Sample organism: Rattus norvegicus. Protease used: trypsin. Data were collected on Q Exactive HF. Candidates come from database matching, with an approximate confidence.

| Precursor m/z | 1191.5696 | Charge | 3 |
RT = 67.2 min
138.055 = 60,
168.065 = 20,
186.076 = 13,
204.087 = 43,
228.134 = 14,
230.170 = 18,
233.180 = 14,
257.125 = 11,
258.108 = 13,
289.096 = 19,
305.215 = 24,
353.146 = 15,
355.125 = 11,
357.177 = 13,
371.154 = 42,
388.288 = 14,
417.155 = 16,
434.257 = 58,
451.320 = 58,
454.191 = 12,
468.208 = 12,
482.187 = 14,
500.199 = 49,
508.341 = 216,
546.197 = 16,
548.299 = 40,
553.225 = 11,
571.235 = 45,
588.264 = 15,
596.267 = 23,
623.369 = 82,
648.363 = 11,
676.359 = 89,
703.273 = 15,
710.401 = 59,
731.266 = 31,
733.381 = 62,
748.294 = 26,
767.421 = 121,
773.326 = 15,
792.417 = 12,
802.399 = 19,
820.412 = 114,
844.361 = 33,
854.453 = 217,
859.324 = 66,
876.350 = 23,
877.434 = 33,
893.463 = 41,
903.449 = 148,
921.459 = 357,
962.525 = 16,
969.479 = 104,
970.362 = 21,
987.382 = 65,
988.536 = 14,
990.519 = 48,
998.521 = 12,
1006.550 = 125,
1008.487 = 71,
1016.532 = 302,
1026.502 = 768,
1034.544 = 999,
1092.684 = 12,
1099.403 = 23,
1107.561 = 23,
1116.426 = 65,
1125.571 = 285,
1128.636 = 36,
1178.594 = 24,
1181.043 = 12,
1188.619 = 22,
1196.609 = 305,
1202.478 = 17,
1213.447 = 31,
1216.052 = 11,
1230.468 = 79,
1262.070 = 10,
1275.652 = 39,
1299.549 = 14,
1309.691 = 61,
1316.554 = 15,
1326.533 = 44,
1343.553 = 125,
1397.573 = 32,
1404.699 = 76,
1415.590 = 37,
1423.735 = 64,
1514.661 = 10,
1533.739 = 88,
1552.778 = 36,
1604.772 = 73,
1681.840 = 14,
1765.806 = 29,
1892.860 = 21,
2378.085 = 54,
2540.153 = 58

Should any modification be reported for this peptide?
Yes. Modification(s): a TMTpro tag on the N-terminus, carbamidomethylation on C14 and a TMTpro tag on K29.

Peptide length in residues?
Its length is 29 residues.

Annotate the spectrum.
y1 +K[TMTpro] = 451.32, y2 +G = 508.34, y3 +D = 623.37, y4 +S = 710.40, y5 +G = 767.42, y6 +S = 854.45, y7 +D = 969.48, y8 +G = 1026.50, y9 +V = 1125.57, y10 +A = 1196.61, y11 +L = 1309.69, y12 +N = 1423.74, y13 +E = 1552.78, b1 +[TMTpro]-E = 434.26, b2 +N = 548.30, b3 +Q = 676.36, b4 +G = 733.38, b5 +S = 820.41, b6 +T = 921.46, b7 +L = 1034.54, b9 +PG = 1188.62, b10 +S = 1275.65, b11 +E = 1404.70, b12 +E = 1533.74, b13 +A = 1604.77, b15 +C[Carbamidomethyl]Q = 1892.86, y8-H2O = 1008.49, y9-H2O = 1107.56, y10-H2O = 1178.59, b5-H2O = 802.40, b6-H2O = 903.45, b7-H2O = 1016.53, a3 = 648.36, a5 = 792.42, a6 = 893.46, a7 = 1006.55, int NL = 228.13, int QQ = 257.13, int QE = 258.11, int C[Carbamidomethyl]Q = 289.10, int ENL = 357.18, int PGSE = 371.15, int C[Carbamidomethyl]QQ = 417.16, int PGSEE = 500.20, int C[Carbamidomethyl]QQE = 546.20, int PGSEEA = 571.24, tag ion = 305.22

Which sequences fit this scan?
[TMTpro]-ENQGSTLPGSEEAC[Carbamidomethyl]QQENLAVGDSGSDGK[TMTpro]
ID confidence: 0.99